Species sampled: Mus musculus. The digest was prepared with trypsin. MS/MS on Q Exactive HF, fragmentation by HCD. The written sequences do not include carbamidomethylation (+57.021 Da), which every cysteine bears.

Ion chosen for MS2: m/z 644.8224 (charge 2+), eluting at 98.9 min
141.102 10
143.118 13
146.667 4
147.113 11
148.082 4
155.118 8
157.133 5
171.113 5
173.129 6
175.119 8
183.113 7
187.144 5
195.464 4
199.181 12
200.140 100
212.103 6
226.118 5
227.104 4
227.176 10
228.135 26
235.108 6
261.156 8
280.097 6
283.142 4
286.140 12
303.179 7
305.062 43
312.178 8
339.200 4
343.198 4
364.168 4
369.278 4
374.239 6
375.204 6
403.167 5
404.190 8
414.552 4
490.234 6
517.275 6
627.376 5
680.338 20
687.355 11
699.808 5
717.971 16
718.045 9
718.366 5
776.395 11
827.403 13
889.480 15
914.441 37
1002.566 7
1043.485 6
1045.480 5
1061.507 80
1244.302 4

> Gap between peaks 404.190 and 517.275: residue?
The interval measures 113.085 and matches leucine or isoleucine (L/I), residue mass 113.084.

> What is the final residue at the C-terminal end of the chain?
Aspartate [D].

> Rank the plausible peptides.
NIFSFYLNRD
Est. probability: 99%

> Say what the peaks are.
a2 (200.140); y8 (1061.507); y7 (914.441); b2 (228.135); y5 (680.338); y6 (827.403); y3 (404.190); b3 (375.204); y4 (517.275); FS internal (235.108)